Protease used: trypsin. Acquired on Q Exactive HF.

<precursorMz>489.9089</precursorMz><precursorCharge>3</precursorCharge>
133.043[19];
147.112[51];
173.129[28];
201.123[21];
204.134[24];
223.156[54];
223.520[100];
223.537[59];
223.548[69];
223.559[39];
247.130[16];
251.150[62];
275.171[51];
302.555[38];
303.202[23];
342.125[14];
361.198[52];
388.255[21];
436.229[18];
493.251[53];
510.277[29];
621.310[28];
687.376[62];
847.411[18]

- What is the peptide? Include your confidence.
  HIQGGQC[+57.0215]GNQIGAK
Estimated probability: 0.99

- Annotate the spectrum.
  - imm C(cam), 133.043
- y1, 147.112
- y2-NH3, 201.123
- a2, 223.156
- b5^2, 247.130
- b2, 251.150
- y3, 275.171
- b3-H2O, 361.198
- y4, 388.255
- b4, 436.229
- b5, 493.251
- b6, 621.310
- y7, 687.376
- y8, 847.411

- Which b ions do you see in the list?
  b2, b4, b5 and b6.

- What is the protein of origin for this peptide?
  Tubulin beta chain (KK1_024053, A0A151TKW8), residues 6 to 19; it is shared, with other genes numbering 3.